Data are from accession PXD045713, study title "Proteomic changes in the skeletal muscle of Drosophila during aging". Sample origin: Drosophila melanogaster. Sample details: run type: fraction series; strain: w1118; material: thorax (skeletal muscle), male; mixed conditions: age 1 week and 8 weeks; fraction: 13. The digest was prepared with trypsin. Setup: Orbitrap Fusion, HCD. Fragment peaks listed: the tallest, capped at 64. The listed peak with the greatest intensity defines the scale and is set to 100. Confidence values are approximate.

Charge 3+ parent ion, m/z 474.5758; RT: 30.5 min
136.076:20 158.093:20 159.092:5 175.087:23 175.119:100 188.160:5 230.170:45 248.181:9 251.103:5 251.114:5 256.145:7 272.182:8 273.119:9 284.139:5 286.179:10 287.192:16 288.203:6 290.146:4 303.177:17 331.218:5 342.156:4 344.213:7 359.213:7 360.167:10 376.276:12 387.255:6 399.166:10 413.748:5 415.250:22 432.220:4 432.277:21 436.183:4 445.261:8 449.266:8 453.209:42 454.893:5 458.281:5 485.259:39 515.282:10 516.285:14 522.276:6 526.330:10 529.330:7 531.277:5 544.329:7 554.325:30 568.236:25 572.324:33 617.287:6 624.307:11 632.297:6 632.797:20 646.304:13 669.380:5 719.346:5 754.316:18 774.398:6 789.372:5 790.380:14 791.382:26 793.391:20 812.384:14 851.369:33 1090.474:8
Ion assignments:
Y immonium	136.076
y_1-NH3	158.093
W immonium	159.092
y_1	175.119
intact tag	230.170
internal PW-CO	256.145
y_2-NH3	273.119
internal PW	284.139
b_3^2	286.179
b_1	287.192
y_2	290.146
a_2	387.255
internal PWD	399.166
b_2	415.250
y_3-NH3	436.183
y_3	453.209
b_6^2	485.259
b_3-NH3	554.325
y_4	568.236
b_8^2	624.307
y_5	754.316
y_6	851.369
Best hit: (+229.16)-GQRPWDYDR 99%
Modifications: a TMT 6/10/11-plex tag on the N-terminus
Elemental formula: C60[13C]4H93N18[15N]O18
Calculated mass: 1420.7051 Da
Error: +0.4 ppm
Bond coverage: 8 of 8
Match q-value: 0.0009
Observed mass: 1420.706 Da
Order taken from the database: none